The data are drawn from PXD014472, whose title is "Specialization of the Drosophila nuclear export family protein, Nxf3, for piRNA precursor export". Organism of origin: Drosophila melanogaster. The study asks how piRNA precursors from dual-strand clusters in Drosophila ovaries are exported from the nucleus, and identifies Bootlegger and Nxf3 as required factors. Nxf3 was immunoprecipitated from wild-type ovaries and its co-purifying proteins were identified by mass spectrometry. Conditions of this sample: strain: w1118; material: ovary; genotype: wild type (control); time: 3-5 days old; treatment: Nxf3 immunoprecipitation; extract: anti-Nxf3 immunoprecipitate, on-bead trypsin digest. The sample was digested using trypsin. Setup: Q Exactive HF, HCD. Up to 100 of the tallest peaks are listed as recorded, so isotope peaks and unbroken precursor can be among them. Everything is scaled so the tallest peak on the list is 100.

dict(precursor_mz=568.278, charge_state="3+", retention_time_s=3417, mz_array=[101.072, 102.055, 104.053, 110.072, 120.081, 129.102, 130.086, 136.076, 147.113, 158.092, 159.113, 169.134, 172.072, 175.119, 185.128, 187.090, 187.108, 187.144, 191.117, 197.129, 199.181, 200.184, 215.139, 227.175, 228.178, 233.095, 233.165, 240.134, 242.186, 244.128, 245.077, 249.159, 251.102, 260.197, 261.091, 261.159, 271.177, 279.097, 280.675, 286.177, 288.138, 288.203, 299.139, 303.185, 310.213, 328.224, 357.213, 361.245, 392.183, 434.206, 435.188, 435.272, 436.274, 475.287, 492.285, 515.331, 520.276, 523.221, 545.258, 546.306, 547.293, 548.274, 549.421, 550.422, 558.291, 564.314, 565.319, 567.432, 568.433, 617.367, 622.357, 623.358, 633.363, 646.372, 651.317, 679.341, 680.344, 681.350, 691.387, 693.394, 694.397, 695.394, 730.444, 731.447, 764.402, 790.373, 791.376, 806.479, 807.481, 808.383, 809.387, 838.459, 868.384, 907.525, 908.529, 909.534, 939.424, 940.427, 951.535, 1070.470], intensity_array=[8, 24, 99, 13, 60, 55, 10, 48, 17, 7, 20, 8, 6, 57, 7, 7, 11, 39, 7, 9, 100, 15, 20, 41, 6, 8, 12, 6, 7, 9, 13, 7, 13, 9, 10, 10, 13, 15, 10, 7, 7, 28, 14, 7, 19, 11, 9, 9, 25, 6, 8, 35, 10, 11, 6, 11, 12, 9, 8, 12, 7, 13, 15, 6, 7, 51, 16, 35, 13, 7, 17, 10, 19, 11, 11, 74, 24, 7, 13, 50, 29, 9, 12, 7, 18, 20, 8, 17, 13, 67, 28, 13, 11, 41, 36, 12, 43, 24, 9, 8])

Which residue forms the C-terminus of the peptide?
Arginine, symbol R.

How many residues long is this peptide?
Number of residues: 13.

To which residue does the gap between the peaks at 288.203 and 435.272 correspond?
The match is phenylalanine (F): gap 147.069, residue mass 147.068.

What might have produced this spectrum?
- IKDYLMMEDEFIR [99%]

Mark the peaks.
y_1: 175.119
y_2: 288.203
y_3: 435.272
y_4: 564.314
y_5: 679.341
y_6: 808.383
y_7: 939.424
y_8: 1070.470
b_2: 242.186
b_3: 357.213
b_4: 520.276
b_5: 633.363
b_6: 764.402
y_1-NH3: 158.092
y_2-NH3: 271.177
y_4-H2O: 546.306
y_4-NH3: 547.293
y_6-H2O: 790.373
a_4: 492.285
internal ME-CO: 233.095
internal FI-CO: 233.165
internal KD: 244.128
internal ED: 245.077
internal DY-CO: 251.102
internal ME: 261.091
internal FI: 261.159
internal DY: 279.097
internal DYL: 392.183
internal DYLM: 523.221
Imm-E: 102.055
Imm-M: 104.053
Imm-F: 120.081
Imm-Y: 136.076
y_3 13C: 436.274
y_4 13C: 565.319
y_5 13C: 680.344
y_5 13C2: 681.350
y_6-H2O 13C: 791.376
y_6 13C: 809.387
y_7 13C: 940.427
Further peaks fit a co-eluting peptide: LLTIAFNTLK (2+, m/z 567.35): y_1 147.113, b_2 227.175, y_2 260.197, b_3 328.224, y_3 361.245, y_4 475.287, y_5 622.357, y_6 693.394, y_7 806.479, y_8 907.525